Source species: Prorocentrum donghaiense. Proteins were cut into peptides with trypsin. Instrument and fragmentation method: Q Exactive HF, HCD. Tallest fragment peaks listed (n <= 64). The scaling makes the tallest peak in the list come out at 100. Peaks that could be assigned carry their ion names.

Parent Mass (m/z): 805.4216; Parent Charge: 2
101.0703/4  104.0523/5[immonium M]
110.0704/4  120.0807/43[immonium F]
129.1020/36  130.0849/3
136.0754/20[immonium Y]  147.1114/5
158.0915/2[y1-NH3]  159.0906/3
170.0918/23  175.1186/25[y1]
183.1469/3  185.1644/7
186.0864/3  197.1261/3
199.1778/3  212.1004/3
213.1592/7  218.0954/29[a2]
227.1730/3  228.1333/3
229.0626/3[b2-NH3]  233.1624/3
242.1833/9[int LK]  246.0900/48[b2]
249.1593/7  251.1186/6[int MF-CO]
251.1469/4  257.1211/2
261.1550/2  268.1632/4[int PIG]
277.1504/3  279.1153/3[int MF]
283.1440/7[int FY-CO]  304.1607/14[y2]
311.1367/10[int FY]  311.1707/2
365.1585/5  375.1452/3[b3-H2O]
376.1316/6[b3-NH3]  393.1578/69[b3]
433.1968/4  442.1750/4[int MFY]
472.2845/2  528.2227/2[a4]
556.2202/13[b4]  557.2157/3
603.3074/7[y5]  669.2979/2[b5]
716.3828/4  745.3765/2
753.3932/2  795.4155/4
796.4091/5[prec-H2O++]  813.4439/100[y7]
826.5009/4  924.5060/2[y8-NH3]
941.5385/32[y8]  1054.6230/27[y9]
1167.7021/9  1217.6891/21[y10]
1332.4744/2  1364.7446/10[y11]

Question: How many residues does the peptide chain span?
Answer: Peptide length = 13 residues.

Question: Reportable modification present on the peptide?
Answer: Modifications to report: none.

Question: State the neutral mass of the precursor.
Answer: A neutral mass of 1608.829 Da follows from (m/z − 1.00728) × 2.

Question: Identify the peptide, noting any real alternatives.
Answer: {"NMFYLKPIGIEER": "99%"}

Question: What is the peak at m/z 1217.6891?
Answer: You are looking at y10 at m/z 1217.6891, which corresponds to the last 10 residues (YLKPIGIEER), charge 1+.

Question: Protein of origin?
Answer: Uncharacterized protein (PCOR1329_LOCUS38872, A0ABN9THB6, Prorocentrum cordatum), residues 52 to 64.

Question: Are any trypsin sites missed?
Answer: No missed sites.